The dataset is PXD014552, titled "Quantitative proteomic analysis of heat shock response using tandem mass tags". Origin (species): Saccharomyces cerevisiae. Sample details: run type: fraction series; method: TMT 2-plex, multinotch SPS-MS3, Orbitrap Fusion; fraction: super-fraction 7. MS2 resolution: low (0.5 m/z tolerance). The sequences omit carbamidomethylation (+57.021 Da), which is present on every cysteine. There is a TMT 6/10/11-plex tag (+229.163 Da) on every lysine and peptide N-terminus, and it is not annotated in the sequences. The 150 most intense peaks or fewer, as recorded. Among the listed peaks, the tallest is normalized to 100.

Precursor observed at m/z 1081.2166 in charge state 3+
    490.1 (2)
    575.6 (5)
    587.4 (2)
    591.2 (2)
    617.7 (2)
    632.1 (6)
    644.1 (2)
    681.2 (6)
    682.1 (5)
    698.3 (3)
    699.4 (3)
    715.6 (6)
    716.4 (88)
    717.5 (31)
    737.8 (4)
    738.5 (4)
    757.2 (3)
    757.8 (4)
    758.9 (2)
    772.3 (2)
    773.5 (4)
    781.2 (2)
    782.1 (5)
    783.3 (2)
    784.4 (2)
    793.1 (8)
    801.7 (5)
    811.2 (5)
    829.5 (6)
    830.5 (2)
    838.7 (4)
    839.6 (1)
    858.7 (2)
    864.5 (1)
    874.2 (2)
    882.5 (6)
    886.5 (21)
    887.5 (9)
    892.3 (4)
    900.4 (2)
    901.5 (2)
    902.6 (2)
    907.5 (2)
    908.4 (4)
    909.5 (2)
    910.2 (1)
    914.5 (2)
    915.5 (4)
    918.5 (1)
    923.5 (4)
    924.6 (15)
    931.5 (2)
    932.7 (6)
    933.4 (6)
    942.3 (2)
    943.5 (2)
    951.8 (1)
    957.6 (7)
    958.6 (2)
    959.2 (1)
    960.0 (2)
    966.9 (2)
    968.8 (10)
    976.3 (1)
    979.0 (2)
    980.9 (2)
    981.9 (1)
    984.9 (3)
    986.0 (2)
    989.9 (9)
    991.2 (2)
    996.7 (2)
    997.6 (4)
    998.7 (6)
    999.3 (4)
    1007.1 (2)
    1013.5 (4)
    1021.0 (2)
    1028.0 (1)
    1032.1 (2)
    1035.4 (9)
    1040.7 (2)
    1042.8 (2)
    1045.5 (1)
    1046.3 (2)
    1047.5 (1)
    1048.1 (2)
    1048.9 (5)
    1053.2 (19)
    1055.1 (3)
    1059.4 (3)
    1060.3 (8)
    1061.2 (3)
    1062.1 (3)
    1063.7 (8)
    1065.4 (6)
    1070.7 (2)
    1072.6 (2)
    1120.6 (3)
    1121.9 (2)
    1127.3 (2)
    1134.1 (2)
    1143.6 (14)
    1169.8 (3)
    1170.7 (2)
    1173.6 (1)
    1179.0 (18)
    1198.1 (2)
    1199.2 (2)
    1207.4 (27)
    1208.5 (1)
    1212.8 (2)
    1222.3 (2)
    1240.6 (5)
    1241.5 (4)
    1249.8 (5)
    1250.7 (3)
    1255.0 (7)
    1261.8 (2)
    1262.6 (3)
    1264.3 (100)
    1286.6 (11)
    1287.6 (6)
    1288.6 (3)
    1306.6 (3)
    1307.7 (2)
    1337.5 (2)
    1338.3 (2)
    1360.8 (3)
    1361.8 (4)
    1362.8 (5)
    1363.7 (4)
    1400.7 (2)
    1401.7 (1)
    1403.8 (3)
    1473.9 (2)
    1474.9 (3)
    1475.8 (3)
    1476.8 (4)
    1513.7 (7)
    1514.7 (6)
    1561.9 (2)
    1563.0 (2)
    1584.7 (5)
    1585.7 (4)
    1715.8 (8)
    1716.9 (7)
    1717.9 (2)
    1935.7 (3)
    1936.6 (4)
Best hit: GAATQCLQNINLAMGYGEYAGIPENK
Confidence in the match: near certain
Other possibilities: nothing close
Modified residues: only the fixed ones | Elemental formula: C135[13C]8H227N35[15N]2O44S2 | Monoisotopic mass: 3240.6313 Da | Error: -1.0 ppm | Observed mass: 3240.628 Da | Stretches of unproven order: G1-L7, Q8-N9, L12-M14, G15-Y16, G17-E18, P23-K26
Explained peaks: 716.4 y4; 717.5 y4+i; 1207.4 b21^2; 886.5 y6; 1179.0 b20^2; 1286.6 b10; 968.8 b16^2; 887.5 y6+i; 1035.4 y17^2; 1715.8 b14; 957.6 y7; 1716.9 b14+i; 1287.6 b10+i; 699.4 y4-NH3; 1306.6 y10; 1120.6 y8; 931.5 b7; 1400.7 b11; 914.5 b7-NH3; 1307.7 y10+i; 958.6 y7+i; 1401.7 b11+i